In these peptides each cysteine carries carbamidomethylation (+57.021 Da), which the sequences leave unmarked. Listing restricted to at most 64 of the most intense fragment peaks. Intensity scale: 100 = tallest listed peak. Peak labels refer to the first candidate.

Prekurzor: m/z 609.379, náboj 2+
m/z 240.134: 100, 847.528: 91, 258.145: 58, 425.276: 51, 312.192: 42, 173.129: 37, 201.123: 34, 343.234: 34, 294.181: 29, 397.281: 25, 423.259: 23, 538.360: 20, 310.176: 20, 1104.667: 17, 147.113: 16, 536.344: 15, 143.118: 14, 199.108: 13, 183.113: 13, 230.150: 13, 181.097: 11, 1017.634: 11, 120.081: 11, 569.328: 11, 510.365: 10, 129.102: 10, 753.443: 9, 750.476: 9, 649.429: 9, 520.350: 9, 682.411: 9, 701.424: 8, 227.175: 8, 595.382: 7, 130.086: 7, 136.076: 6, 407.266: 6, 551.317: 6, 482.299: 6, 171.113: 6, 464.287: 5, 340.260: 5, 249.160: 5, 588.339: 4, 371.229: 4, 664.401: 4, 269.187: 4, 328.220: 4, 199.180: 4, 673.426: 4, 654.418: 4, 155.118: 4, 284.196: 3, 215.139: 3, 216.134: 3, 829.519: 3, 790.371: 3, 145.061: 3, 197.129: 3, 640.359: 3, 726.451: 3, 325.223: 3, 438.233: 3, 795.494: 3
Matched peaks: 147.113 y1; 310.176 y2; 423.259 y3; 536.344 y4; 649.429 y5; 750.476 y6; 847.528 y7; 1017.634 y9; 1104.667 y10; 201.123 b2; 258.145 b3; 371.229 b4; 569.328 b6; 682.411 b7; 795.494 b8; 129.102 y1-18; 130.086 y1-17; 829.519 y7-18; 183.113 b2-18; 240.134 b3-18; 551.317 b6-18; 664.401 b7-18; 173.129 a2; 230.150 a3; 343.234 a4; 654.418 a7; 143.118 internal GL-28; 145.061 internal SG; 171.113 internal GL; 181.097 internal PT-18; 197.129 internal TL-18; 199.108 internal PT; 199.180 internal LI-28; 215.139 internal TL; 227.175 internal LI; 294.181 internal LPT-18; 312.192 internal LPT; 328.220 internal TLI; 340.260 internal LIL; 425.276 internal LPTL; 538.360 internal PTLIL; 701.424 internal PTLILY; 136.076 Y immonium
Top hit: ISGLPTLILYK
P(correct): 0.99
Chemical formula: C59H100N12O15
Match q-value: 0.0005
Protein: Thioredoxin domain-containing protein 5 homolog (LOC118269527, A0A9R0EKH7)
Residues: 341-351
Protein's organism: Spodoptera frugiperda
Measured neutral mass: 1216.743 Da
Residues whose order the peaks leave open: none

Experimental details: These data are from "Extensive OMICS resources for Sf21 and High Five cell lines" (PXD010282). Species in the dataset: Spodoptera frugiperda and Trichoplusia ni. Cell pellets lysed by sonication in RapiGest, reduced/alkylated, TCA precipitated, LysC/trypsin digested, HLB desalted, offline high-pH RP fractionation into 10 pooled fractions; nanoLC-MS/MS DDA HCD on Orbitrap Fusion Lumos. Recorded for this sample: strain: Sf21; material: cells; extract: tryptic peptides, high pH reversed-phase prefractionated; method: MaxQuant Andromeda peak list, HCD FTMS. Digestion enzyme: trypsin. The software merged each recognised isotope cluster into one peak at charge 1.